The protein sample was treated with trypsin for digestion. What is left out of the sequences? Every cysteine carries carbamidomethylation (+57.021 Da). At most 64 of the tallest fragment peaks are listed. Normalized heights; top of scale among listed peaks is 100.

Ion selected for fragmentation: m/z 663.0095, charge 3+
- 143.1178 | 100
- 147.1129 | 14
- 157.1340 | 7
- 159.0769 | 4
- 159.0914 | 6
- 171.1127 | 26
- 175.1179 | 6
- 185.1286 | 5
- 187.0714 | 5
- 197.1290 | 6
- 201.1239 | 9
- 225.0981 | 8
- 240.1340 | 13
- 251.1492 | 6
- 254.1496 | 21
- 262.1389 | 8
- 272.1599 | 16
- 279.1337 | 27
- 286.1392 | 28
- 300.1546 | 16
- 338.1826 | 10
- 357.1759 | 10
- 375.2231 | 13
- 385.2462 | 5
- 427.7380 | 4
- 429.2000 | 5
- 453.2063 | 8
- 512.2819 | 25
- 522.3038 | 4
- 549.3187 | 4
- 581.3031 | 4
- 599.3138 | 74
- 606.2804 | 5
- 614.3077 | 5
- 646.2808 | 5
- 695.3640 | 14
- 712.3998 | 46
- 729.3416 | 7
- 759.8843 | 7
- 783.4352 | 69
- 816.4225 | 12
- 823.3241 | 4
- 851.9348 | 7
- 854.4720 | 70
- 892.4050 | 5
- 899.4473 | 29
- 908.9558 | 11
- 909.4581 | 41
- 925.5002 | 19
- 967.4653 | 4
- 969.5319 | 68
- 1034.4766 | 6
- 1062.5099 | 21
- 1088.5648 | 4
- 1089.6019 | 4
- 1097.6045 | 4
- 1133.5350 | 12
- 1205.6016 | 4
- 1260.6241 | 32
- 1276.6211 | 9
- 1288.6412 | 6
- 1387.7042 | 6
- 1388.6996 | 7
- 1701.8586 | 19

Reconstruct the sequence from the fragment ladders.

The precursor, m/z 663.0095 with charge state 3+, has neutral mass 1986.007 Da.

y series, read from the C-terminus, beginning at water plus a proton (19.018):
y1 147.1129: +128.0951 = K
y2 262.1389: +115.0260 = D
y3 375.2231: +113.0842 = L/I
y4 512.2819: +137.0588 = H
y6 712.3998: +200.1179 = tentatively L/I + S, or T + V, order unknown
y7 783.4352: +71.0354 = A
y8 854.4720: +71.0368 = A
y9 925.5002: +71.0282 = A
y10 1088.5648: +163.0646 = Y
y12 1260.6241: +172.0593 = tentatively D + G, order unknown
Step from the last y ion to MH+: 726.39 = an unassigned stretch

b ladder (N-terminus first), start = proton (1.007):
b2 171.1127: +170.1054 = tentatively A + V, or G + L/I, order unknown
b3 286.1392: +115.0265 = D
b4 357.1759: +71.0367 = A
b 899.4473: +542.2714 = an unassigned stretch
b 1062.5099: +163.0626 = Y
b 1133.5350: +71.0251 = A
b 1388.6996: +255.1646 = tentatively R + V, order unknown

Given the precursor mass, the b ion at 357.1759 and the y ion at 1260.6241 break bonds that are 370.22 apart: an unassigned stretch
Given the precursor mass, the b ion at 1388.6996 and the y ion at 712.3998 break bonds that are 113.08 apart: L/I
Given the precursor mass, the b ion at 1388.6996 and the y ion at 512.2819 break bonds that are 87.04 apart: S

That gives [170.1054]DA[370.22][172.0593]YAAALSHLDK; these steps do not settle the rest. L = Leu or Ile.

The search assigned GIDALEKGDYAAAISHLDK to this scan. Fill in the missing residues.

170.1054: GI, 170.106 by calculation
370.22: LEK, 370.222 by calculation
172.0593: GD, 172.048 by calculation
Peptide mass: 1986.006 Da (calculated).

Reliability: confident, 99%
Peak assignments: 147.1129 -> y1+, 262.1389 -> y2+, 375.2231 -> y3+, 512.2819 -> y4+, 712.3998 -> y6+, 783.4352 -> y7+, 854.4720 -> y8+, 427.7380 -> y8++, 925.5002 -> y9+, 1088.5648 -> y10+, 1260.6241 -> y12+, 1701.8586 -> y16+, 908.9558 -> y17++, 171.1127 -> b2+, 286.1392 -> b3+, 357.1759 -> b4+, 899.4473 -> b9+, 1062.5099 -> b10+, 1133.5350 -> b11+, 1388.6996 -> b14+, 695.3640 -> y6-NH3+, 143.1178 -> a2+, 157.1340 -> internal-AL-CO, 159.0769 -> internal-DA-CO, 185.1286 -> internal-AL, 187.0714 -> internal-DA, 201.1239 -> internal-IS, 225.0981 -> internal-SH, 251.1492 -> internal-HL, 254.1496 -> internal-AIS-H2O, 272.1599 -> internal-AIS, 300.1546 -> internal-IDA, 338.1826 -> internal-ISH, 429.2000 -> internal-DALE, 453.2063 -> internal-SHLD